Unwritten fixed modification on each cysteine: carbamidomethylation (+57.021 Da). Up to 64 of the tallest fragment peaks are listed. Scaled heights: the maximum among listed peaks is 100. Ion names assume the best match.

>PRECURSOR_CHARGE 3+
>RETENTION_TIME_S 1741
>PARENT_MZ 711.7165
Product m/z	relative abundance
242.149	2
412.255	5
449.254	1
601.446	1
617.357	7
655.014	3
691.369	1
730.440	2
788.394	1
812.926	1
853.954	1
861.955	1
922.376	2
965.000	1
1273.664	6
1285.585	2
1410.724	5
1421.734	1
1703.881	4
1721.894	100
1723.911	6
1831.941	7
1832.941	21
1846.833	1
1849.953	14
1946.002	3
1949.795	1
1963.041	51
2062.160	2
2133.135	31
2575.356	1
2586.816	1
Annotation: int LQ (242.149); b4 (412.255); y6 (617.357); y18+++ (655.014); y7 (730.440); y15++ (812.926); y12 (1273.664); y13 (1410.724); y16-H2O (1703.881); y16 (1721.894); y17-H2O (1831.941); y17-NH3 (1832.941); y17 (1849.953); y18-NH3 (1946.002); y18 (1963.041); precursor (2133.135)
Sequences that fit:
  AVLQPTLHPTSEELSIGNVK [fairly confident, 90%]
PTMs: none
Elemental formula: C94H157N25O31
Calculated mass: 2132.1477 Da
Mass error: -9.4 ppm
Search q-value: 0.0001
Protein match: Small COPII coat GTPase SAR1 (PDIGIT_LOCUS2613, A0A9W4U484)
Observed mass: 2132.128 Da
Cleavage: one end was not made by the enzyme
Stretches of unproven order: A1-V2, T6-L7, P9-E13, S15-K20

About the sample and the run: Taxon: Periconia digitata. The sample: strain: Y3 (CNCM I-4278); material: mycelium. The peptides come from proteins digested with trypsin. Instrument | timsTOF Pro.